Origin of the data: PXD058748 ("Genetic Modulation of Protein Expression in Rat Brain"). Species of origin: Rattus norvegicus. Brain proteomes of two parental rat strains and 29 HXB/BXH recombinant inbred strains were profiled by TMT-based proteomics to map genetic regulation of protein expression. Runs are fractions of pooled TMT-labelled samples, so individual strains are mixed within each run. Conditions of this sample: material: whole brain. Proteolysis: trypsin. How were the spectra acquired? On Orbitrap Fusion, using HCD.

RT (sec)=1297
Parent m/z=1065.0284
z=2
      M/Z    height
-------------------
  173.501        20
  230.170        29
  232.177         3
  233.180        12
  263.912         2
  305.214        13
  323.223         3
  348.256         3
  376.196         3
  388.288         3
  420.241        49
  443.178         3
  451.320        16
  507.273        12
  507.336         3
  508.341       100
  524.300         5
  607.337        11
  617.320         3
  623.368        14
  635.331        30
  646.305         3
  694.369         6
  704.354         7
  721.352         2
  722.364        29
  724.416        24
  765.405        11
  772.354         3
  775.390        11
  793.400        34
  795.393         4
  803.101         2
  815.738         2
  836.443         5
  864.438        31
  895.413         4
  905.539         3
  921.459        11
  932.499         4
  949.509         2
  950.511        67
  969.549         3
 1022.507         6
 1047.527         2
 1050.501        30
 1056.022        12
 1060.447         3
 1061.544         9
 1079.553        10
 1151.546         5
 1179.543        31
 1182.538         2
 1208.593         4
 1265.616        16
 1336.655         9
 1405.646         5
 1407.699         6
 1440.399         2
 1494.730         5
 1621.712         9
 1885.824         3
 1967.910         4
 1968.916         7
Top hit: [TMTpro]-DSQSAAGEEPETDGK[TMTpro], probability 99%
Modified residues: a TMTpro tag on the N-terminus and a TMTpro tag on K15
Chemical formula: C75[13C]14H143N19[15N]4O36
Error: +0.2 ppm
Backbone bonds with an ion: 13 of 14
Fragment matches: whole tag 305.21 | b1 420.24 | int. PETD 443.18 | y1 451.32 | b2 507.27 | y2 508.34 | a3 607.34 | b3-H2O 617.32 | y3 623.37 | b3 635.33 | a4 694.37 | y11 2+ 704.35 | b4 722.36 | y4 724.42 | a5 765.41 | b5-H2O 775.39 | b5 793.40 | a6 836.44 | b6 864.44 | b7 921.46 | y6-H2O 932.50 | y6 950.51 | a8 1022.51 | b8 1050.50 | precursor-H2O 2+ 1056.02 | y7-H2O 1061.54 | y7 1079.55 | a9 1151.55 | b9 1179.54 | y8 1208.59 | y9 1265.62 | y10 1336.66 | b11 1405.65 | y11 1407.70 | y12 1494.73 | b13 1621.71